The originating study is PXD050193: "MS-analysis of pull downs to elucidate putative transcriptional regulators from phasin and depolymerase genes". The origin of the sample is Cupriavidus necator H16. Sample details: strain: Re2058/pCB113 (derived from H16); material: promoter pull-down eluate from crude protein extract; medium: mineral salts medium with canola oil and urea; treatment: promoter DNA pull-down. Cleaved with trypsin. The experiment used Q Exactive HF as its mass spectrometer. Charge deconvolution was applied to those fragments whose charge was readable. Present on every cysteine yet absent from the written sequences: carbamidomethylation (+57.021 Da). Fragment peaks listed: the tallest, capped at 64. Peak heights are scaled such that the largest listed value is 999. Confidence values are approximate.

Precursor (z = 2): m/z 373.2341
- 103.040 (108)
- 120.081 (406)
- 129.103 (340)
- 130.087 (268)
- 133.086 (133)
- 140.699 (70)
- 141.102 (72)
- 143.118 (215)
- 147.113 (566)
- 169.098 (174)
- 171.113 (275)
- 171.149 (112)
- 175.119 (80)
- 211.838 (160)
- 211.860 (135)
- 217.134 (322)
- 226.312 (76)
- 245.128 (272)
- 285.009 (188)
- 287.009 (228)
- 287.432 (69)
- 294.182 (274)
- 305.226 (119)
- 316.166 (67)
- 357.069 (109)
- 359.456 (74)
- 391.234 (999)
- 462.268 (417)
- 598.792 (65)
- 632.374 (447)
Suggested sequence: IGIAPFK [99%]
Calculated mass: 744.4534 Da
Precursor error: +0.3 ppm
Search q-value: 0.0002
Taxon: Cupriavidus necator
Stretches of unproven order: none
Fragment assignments: 120.081 [imm(F)]; 129.103 [y1-H2O]; 130.087 [y1-NH3]; 141.102 [int. AP-CO]; 143.118 [a2]; 147.113 [y1]; 169.098 [int. AP]; 171.113 [b2]; 217.134 [int. PF-CO]; 245.128 [int. PF]; 294.182 [y2]; 316.166 [int. APF]; 391.234 [y3]; 462.268 [y4]; 632.374 [y6]